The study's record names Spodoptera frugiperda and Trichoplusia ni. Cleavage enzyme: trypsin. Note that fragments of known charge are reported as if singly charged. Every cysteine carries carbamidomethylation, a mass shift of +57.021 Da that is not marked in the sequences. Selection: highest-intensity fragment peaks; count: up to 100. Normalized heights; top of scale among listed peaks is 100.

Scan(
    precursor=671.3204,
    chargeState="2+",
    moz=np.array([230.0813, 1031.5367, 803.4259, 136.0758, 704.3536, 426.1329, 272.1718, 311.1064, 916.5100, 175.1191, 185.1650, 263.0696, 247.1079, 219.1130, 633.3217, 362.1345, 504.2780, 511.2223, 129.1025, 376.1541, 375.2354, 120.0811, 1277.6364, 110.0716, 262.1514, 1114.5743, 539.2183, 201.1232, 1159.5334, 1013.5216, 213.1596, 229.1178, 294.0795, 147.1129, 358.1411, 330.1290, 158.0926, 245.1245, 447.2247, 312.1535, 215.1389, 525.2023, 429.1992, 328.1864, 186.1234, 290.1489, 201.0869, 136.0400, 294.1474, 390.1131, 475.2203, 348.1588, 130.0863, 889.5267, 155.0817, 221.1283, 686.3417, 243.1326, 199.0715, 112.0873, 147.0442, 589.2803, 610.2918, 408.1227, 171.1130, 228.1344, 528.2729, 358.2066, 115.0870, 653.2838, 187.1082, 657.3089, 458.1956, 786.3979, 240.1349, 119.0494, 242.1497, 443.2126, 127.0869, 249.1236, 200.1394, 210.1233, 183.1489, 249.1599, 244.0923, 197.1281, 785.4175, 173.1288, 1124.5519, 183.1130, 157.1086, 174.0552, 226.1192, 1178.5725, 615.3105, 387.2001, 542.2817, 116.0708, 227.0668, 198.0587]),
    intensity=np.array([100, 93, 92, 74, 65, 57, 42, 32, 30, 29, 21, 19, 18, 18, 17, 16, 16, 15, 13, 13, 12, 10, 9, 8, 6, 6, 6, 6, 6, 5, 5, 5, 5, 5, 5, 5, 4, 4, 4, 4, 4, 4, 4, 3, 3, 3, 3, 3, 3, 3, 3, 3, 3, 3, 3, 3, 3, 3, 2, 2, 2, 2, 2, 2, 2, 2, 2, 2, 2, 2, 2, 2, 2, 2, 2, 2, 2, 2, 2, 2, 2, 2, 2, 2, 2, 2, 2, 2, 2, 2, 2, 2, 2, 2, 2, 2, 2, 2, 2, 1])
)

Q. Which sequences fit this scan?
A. YM(ox)DIVAEELSR
Confidence: 99%
Competing matches: none close

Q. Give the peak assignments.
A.
m/z 112.0873: immonium R-NH3
m/z 136.0758: immonium Y
m/z 157.1086: y1-H2O+
m/z 158.0926: y1-NH3+
m/z 171.1130: internal VA
m/z 173.1288: internal LS-CO
m/z 175.1191: y1+
m/z 183.1130: internal LS-H2O
m/z 185.1650: internal IV-CO
m/z 201.0869: internal AE
m/z 201.1232: internal LS
m/z 213.1596: internal IV
m/z 215.1389: internal EL-CO
m/z 229.1178: internal DI
m/z 243.1326: internal EL
m/z 245.1245: y2-NH3+
m/z 247.1079: b2-CH4SO+
m/z 262.1514: y2+
m/z 263.0696: internal M(ox)D
m/z 311.1064: b2+
m/z 328.1864: internal DIV
m/z 330.1290: internal AEE
m/z 358.2066: y3-NH3+
m/z 362.1345: b3-CH4SO+
m/z 375.2354: y3+
m/z 376.1541: internal M(ox)DI
m/z 408.1227: b3-H2O+
m/z 426.1329: b3+
m/z 429.1992: internal VAEE
m/z 443.2126: internal AEEL
m/z 475.2203: b4-CH4SO+
m/z 504.2780: y4+
m/z 511.2223: a4+
m/z 539.2183: b4+
m/z 615.3105: y5-H2O+
m/z 633.3217: y5+
m/z 686.3417: y6-H2O+
m/z 704.3536: y6+
m/z 785.4175: y7-H2O+
m/z 786.3979: y7-NH3+
m/z 803.4259: y7+
m/z 916.5100: y8+
m/z 1013.5216: y9-H2O+
m/z 1031.5367: y9+
m/z 1114.5743: y10-CH4SO+
m/z 1178.5725: y10+